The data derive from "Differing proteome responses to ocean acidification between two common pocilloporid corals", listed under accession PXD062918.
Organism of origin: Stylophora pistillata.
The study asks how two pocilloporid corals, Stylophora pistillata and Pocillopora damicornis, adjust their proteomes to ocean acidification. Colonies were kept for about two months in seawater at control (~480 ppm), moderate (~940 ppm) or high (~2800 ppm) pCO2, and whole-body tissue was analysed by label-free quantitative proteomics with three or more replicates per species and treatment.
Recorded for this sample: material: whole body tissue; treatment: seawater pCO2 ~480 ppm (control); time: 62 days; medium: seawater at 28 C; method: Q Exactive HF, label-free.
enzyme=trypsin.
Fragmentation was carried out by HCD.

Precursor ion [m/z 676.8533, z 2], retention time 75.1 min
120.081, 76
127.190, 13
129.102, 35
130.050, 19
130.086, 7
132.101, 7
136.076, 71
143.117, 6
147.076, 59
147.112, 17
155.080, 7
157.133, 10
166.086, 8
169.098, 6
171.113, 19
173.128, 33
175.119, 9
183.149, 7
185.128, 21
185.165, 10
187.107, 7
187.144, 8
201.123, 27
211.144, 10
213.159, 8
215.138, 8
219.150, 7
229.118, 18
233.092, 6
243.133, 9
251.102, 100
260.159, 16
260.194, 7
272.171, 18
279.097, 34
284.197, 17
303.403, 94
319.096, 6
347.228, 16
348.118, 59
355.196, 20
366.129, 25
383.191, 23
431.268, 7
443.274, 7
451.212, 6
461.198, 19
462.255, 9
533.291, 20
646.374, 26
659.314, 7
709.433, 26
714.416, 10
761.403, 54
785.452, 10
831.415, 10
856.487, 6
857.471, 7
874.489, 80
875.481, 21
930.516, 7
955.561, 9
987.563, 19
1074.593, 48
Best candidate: DYSILDLADSIK - 0.99
Elemental formula: C60H97N13O22
Theoretical neutral mass: 1351.6871 Da
Mass error: +3.6 ppm
Share of listed intensity explained: 55%
Bond coverage: 10 of 11
Labelled peaks:
- y1-H2O, 129.102
- y1-NH3, 130.086
- Y immonium, 136.076
- y1, 147.112
- internal-LA-CO, 157.133
- internal-SI-CO, 173.128
- internal-LA, 185.128
- internal-SI, 201.123
- internal-LD, 229.118
- a2, 251.102
- y2, 260.194
- b2, 279.097
- y3, 347.228
- b3-H2O, 348.118
- b3, 366.129
- b4-H2O, 461.198
- y4, 462.255
- y5, 533.291
- y6, 646.374
- y7, 761.403
- y8-H2O, 856.487
- y8-NH3, 857.471
- y8, 874.489
- y9, 987.563
- y10, 1074.593